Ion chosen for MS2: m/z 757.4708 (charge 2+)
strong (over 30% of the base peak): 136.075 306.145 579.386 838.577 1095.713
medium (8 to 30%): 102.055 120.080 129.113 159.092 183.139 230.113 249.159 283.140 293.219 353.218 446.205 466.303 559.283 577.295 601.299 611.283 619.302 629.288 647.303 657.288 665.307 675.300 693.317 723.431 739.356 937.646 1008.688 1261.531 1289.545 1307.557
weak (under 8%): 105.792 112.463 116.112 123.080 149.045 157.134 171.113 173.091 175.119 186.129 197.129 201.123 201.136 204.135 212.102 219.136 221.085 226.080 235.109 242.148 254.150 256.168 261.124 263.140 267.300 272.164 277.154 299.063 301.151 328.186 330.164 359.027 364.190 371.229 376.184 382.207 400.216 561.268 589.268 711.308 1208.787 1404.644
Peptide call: AAYLSAVPIAAILIK (90%)
Formula: C73H124N16O18
Calculated mass: 1512.9280 Da
Precursor mass error: -0.6 ppm
Intensity explained: 47%
Bond coverage: 5 of 14
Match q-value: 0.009
Neutral mass: 1512.927 Da
Order not fixed by the main ion series: A1-Y3, P8-K15
Explained peaks: 136.075 -> Y immonium | 306.145 -> b3 | 353.218 -> internal PIAA | 371.229 -> internal LSAV | 466.303 -> internal PIAAI | 559.283 -> b6-H2O | 577.295 -> b6 | 579.386 -> internal PIAAIL | 838.577 -> y8 | 937.646 -> y9 | 1008.688 -> y10 | 1095.713 -> y11 | 1208.787 -> y12

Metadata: Enzyme used for proteolysis: trypsin.